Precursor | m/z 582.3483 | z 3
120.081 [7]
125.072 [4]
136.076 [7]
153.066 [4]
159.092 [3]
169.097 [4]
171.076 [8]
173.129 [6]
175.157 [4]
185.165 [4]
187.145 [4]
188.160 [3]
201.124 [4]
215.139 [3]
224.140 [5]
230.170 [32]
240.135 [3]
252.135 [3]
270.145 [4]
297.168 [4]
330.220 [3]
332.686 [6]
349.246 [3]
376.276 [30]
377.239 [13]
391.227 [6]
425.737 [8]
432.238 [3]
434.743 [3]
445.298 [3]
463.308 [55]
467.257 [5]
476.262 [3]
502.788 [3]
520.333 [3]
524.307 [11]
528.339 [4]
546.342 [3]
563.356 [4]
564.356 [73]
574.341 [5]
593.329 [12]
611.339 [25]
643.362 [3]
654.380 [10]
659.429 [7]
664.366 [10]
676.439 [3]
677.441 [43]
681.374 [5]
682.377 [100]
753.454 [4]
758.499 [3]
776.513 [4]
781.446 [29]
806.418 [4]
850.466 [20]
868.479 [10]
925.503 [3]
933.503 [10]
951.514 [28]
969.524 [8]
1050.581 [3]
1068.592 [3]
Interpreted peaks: y1 = 376.28; y2 = 463.31; y3 = 564.36; y4 = 677.44; y5 = 776.51; b1 = 377.24; b2 = 524.31; b3 = 611.34; b4 = 682.38; b5 = 781.45; b6 = 868.48; b7 = 969.52; b8 = 1068.59; y2-H2O = 445.30; y3-H2O = 546.34; y4-H2O = 659.43; y4-H2O++ = 330.22; y5-H2O = 758.50; b3-H2O = 593.33; b4-H2O = 664.37; b6-H2O = 850.47; b7-H2O = 951.51; b8-H2O = 1050.58; a1 = 349.25; a4 = 654.38; a5 = 753.45; int. TV-CO = 173.13; int. LT-CO = 187.15; int. TV = 201.12; int. LT = 215.14; F immonium = 120.08; cleaved tag = 230.17
First choice: [TMT6plex]-FFSAVSTVLTSK[TMT6plex]
Estimated confidence: 99%
Elemental formula: C76[13C]8H135N15[15N]2O22
Precursor mass error: +3.1 ppm
Backbone bonds with an ion: 11 of 11
Observed mass: 1744.023 Da
Residues the ladder does not order: none

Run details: The sample was taken from Felis catus. Sample conditions: material: serum. Protease: trypsin. Instrument | Q Exactive.